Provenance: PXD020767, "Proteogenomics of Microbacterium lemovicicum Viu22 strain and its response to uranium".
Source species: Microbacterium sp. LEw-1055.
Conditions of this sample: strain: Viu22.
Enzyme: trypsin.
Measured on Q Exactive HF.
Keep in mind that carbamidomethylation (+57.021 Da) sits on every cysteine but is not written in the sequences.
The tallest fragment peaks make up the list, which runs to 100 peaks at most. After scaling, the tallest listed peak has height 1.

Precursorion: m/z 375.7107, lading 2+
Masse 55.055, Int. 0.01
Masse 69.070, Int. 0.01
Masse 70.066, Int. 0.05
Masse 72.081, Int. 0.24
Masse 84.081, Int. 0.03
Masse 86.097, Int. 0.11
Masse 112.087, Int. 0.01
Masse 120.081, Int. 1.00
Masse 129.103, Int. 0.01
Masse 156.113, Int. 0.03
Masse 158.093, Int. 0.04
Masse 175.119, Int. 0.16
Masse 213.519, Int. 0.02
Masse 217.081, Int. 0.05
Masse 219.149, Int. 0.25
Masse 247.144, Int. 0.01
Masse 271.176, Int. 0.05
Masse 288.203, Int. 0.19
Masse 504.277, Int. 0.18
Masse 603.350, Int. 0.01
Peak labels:
- y6, 504.28
- b2, 247.14
- y1-H2O, 129.10
- y3-H2O, 271.18
- a2, 219.15
- V immonium, 72.08
- K-NH3 immonium, 84.08
- F immonium, 120.08
Suggested sequence: VFGSAAAK 0.60 or anything else 0.40
Measured neutral mass: 749.407 Da